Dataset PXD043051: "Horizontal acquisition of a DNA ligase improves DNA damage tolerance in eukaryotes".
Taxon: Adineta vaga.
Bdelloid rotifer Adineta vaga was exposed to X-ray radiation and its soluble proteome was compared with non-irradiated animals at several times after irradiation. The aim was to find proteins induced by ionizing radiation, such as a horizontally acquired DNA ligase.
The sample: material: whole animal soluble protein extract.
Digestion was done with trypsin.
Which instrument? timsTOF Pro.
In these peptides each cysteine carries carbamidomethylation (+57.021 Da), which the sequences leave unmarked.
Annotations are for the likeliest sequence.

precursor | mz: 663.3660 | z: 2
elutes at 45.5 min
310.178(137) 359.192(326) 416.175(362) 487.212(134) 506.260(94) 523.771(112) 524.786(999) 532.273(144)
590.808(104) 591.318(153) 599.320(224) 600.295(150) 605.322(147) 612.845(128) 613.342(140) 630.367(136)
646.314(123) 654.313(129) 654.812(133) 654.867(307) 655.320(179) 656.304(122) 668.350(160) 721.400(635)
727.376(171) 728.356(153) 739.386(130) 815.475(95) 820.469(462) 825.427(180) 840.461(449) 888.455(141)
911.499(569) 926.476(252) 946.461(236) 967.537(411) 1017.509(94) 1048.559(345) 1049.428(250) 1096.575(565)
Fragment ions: 721.400: y6; 820.469: y7 +V; 967.537: y8 +F; 1096.575: y9 +E; 612.845: y10^2+ +K; 359.192: b3 +TKE; 506.260: b4 +F; 605.322: b5 +V; 613.342: y10^2+ iso1
Hits: {"TKEFVFNLATR": "firm, 99%"}
Formula: C61H96N16O17; Calculated monoisotopic mass: 1324.7139 Da; Precursor mass error: +2.6 ppm; Share of listed intensity explained: 30%; Bond coverage: 5 of 10; Observed mass: 1324.717 Da; Residues whose order the peaks leave open: F6-R11